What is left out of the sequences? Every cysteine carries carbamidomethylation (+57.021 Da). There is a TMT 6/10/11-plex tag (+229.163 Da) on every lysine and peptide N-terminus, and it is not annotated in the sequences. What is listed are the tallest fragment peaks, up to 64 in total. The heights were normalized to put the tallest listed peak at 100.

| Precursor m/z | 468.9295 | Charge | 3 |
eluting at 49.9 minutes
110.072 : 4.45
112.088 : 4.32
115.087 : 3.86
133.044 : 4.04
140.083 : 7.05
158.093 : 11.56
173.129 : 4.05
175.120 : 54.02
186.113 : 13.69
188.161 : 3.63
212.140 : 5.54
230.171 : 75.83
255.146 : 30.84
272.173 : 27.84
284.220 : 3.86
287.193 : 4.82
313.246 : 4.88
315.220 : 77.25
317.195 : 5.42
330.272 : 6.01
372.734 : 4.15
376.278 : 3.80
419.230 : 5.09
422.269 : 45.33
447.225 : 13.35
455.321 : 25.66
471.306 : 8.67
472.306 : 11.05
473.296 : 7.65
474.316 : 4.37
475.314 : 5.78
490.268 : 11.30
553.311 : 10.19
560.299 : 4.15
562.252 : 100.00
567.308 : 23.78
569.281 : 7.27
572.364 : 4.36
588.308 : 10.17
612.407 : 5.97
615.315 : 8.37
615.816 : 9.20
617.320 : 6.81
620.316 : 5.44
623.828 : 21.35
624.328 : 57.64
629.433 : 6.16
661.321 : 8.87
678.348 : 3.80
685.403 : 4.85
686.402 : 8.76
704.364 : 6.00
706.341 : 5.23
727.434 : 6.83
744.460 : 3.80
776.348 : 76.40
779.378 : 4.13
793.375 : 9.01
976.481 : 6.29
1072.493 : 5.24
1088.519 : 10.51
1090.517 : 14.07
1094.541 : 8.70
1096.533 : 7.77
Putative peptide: GCDVDKPR
Confidence: 99%
Competing matches: n/a
Formula: C53[13C]8H103N15[15N]2O18S | Calculated mass: 1403.7597 Da | Intensity explained: 65% | Bond coverage: 7 of 7 | Taxon: Desulfitobacterium hafniense
Ion assignments:
R-17 immonium: 112.088
C(cam) immonium: 133.044
y1-17: 158.093
y1: 175.120
tag ion: 230.171
y2-17: 255.146
y2: 272.173
b1: 287.193
y3^2: 315.220
y4^2: 372.734
a2: 419.230
y5^2: 422.269
b2: 447.225
int KP: 455.321
int DK: 473.296
b3: 562.252
b6^2: 567.308
int VDK: 572.364
y3-17: 612.407
y3: 629.433
b4: 661.321
y4-17: 727.434
y4: 744.460
b5: 776.348

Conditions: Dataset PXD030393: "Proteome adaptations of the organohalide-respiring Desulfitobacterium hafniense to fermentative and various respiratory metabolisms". The sample material stems from Desulfitobacterium hafniense DCB-2. Experimental condition: strain: DCB-2; material: cells; extract: OFF-Gel peptide fraction; fraction: 04. Protein cleavage by trypsin. Note that the data were acquired on Orbitrap Fusion Lumos with HCD fragmentation.